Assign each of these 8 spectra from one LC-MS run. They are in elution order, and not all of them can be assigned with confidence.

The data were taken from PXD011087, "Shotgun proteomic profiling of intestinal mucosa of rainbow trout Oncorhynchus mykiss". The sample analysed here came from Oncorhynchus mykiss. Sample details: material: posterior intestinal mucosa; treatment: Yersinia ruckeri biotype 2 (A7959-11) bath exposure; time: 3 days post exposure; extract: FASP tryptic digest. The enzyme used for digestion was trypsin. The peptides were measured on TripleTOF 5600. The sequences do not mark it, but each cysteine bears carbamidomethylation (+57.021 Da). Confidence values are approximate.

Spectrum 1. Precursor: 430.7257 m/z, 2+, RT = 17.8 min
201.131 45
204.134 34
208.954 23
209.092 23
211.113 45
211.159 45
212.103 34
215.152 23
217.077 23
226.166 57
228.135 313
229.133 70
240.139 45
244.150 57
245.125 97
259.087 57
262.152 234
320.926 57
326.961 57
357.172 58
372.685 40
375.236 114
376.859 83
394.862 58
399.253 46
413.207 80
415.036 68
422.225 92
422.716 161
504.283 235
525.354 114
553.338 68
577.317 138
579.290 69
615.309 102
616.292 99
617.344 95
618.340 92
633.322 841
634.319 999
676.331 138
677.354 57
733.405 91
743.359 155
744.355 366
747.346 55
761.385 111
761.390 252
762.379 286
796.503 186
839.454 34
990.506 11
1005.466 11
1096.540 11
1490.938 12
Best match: VQEEISR
Confidence: 0.95
Bond coverage: 5 of 6 | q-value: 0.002 | Order not fixed by the main ion series: S6-R7
Interpreted peaks:
  228.14 b(2)
  245.13 y(2)-NH3
  262.15 y(2)
  357.17 b(3)
  372.69 y(6)-NH3^2
  375.24 y(3)
  504.28 y(4)
  615.31 y(5)-H2O
  616.29 y(5)-NH3
  633.32 y(5)
  744.36 y(6)-NH3
  761.39 y(6)

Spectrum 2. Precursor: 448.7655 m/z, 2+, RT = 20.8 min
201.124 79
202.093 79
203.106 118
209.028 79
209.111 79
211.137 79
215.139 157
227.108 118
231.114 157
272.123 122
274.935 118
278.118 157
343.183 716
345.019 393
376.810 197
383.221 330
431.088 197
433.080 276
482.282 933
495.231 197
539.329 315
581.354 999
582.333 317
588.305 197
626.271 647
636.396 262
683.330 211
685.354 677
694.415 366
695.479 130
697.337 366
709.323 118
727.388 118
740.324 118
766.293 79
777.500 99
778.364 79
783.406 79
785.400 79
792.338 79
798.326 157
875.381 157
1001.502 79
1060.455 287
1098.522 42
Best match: TTIVVAHR
Confidence: 0.40
Interpreted peaks:
  203.11 b(2)
  383.22 y(3)
  482.28 y(4)
  581.35 y(5)

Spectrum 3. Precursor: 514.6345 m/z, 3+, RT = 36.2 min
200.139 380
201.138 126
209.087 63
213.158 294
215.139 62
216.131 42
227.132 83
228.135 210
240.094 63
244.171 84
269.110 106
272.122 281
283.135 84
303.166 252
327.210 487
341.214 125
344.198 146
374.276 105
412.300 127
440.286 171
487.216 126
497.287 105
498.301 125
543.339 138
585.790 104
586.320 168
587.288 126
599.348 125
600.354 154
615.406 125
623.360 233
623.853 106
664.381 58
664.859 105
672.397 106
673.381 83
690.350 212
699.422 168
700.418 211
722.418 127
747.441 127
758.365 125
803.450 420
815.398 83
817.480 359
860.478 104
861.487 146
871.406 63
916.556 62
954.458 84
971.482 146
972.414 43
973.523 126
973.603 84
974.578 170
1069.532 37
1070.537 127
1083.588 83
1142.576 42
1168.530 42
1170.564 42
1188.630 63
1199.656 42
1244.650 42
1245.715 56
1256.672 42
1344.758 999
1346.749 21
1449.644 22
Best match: unknown

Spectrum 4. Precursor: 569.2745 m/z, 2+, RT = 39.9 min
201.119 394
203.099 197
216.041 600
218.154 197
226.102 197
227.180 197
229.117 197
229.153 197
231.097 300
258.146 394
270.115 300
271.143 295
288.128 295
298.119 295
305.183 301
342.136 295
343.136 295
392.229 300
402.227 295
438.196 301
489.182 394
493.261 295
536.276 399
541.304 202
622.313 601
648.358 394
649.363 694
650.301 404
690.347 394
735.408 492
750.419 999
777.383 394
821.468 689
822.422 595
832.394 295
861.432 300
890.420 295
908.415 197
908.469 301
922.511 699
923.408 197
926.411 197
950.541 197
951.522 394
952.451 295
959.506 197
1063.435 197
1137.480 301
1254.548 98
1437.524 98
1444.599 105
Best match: EWSIETSSAK
Confidence: 0.85
Bond coverage: 5 of 9 | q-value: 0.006 | Order not fixed by the main ion series: E1-W2, S3-I4, T6-S7, A9-K10
Interpreted peaks:
  218.15 y(2)
  298.12 b(2)-H2O
  305.18 y(3)
  493.26 y(5)
  622.31 y(6)
  822.42 y(8)

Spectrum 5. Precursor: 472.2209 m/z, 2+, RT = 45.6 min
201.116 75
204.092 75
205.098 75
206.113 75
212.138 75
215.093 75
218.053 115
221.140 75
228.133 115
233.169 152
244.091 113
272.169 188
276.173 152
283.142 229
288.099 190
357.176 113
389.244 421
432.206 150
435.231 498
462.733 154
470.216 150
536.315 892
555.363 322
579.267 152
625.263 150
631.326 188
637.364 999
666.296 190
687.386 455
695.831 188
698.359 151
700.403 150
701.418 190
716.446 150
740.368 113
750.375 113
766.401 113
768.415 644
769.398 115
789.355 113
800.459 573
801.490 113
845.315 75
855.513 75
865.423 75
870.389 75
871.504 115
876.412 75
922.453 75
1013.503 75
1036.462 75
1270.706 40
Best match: no reliable match

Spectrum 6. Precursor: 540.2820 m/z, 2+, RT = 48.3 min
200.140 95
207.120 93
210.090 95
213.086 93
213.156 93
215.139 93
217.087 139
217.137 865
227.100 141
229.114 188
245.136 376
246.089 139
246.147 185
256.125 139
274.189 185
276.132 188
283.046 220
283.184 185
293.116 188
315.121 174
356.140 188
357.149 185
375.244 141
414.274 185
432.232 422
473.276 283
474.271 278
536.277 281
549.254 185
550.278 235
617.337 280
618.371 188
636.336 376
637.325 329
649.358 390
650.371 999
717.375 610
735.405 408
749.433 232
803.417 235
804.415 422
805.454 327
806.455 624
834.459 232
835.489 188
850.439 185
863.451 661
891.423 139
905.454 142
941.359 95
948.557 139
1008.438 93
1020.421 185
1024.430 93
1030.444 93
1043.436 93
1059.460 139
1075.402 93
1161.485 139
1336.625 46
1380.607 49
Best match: no peptide assigned

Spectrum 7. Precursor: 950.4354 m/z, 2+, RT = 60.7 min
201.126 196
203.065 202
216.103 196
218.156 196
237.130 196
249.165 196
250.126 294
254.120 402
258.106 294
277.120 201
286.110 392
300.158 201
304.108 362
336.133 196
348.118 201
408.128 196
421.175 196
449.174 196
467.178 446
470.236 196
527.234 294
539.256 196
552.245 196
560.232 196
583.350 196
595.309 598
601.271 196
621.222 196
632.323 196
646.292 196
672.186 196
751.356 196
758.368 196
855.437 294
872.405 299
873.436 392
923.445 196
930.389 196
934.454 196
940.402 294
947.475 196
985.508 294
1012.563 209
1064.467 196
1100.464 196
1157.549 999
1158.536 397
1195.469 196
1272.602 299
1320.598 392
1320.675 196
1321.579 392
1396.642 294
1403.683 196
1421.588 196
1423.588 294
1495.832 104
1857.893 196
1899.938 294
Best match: IYSDTYGDINYTEFAK
Confidence: 0.90
Bond coverage: 6 of 15 | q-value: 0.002 | Order not fixed by the main ion series: I1-T5, G7-D8, T12-K16
Interpreted peaks:
  201.13 y(2)-NH3
  249.17 a(2)
  467.18 internal YSDT
  595.31 y(5)
  758.37 y(6)
  872.41 y(7)
  985.51 y(8)
  1157.55 y(10)
  1320.60 y(11)

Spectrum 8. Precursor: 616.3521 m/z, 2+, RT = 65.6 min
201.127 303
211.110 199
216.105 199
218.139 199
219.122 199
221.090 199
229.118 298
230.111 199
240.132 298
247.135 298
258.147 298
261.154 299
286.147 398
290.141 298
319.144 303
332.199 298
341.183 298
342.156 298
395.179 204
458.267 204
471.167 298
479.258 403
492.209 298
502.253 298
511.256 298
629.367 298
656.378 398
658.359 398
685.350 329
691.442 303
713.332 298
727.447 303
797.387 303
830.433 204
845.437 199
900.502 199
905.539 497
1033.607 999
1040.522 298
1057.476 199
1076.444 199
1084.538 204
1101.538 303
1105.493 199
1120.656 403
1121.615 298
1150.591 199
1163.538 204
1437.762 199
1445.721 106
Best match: [Gln->pyro-Glu]-QKFLRLMGAGK
Confidence: 0.35
Interpreted peaks:
  240.13 b(2)
  258.15 y(3)-NH3
  656.38 b(5)
  900.50 b(7)
  1120.66 y(10)